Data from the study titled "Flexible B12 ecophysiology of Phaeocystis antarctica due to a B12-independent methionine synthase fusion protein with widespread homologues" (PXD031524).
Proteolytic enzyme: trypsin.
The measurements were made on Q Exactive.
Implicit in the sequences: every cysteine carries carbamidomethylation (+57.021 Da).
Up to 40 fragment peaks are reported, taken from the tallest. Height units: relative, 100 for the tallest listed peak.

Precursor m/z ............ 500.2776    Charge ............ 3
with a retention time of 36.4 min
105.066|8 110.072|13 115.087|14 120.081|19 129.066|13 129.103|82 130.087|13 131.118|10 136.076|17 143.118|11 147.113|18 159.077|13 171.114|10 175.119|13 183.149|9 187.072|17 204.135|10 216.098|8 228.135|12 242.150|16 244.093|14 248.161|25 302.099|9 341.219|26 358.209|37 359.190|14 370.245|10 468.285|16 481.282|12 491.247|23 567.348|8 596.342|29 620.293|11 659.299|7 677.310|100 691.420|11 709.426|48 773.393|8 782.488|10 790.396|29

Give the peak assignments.
147.113 → y1 +K
248.161 → y2 +T
491.247 → y4 +DQ
620.293 → y5 +E
677.310 → y6 +G
790.396 → y7 +I
129.066 → b2 +AG
242.150 → b3 +L
370.245 → b4 +K
596.342 → b6 +EP
709.426 → b7 +L
129.103 → y1-H2O
130.087 → y1-NH3
358.209 → y3-H2O
359.190 → y3-NH3
659.299 → y6-H2O
481.282 → b5-H2O
691.420 → b7-H2O
143.118 → GL-CO internal
159.077 → GE-CO internal
171.114 → GL internal
187.072 → GE internal
216.098 → DQ-CO internal
244.093 → DQ internal
302.099 → GED internal
468.285 → LKEP internal

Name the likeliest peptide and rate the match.
1. AGLKEPLIGEDQTK [99%]